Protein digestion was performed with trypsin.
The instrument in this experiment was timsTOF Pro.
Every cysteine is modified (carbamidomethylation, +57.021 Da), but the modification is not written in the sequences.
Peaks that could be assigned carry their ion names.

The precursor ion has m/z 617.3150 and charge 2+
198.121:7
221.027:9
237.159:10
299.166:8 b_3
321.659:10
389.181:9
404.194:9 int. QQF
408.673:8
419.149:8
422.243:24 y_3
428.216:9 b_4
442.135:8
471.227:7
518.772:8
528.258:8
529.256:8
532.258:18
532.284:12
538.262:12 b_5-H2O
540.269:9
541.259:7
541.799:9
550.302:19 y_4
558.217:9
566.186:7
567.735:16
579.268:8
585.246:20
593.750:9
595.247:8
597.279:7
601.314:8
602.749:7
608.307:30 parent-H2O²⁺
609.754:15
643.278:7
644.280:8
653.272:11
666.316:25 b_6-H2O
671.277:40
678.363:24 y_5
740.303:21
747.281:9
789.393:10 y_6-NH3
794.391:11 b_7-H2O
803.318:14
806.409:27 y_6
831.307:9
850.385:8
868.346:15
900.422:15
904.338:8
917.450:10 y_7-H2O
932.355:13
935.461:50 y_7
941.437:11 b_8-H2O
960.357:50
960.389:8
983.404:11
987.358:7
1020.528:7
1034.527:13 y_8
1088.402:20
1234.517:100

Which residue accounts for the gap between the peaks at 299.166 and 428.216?
Taking the difference yields 129.050, in agreement with glutamate (E), residue mass 129.043.

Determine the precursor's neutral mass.
1232.615 Da, obtained as 2 × (m/z − 1.00728).

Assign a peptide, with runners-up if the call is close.
- QAVEQQQFQK (high, 99%)

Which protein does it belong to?
Carboxypeptidase (scpep1, A0A8C9Z4L6, Sander lucioperca), residues 232 to 241.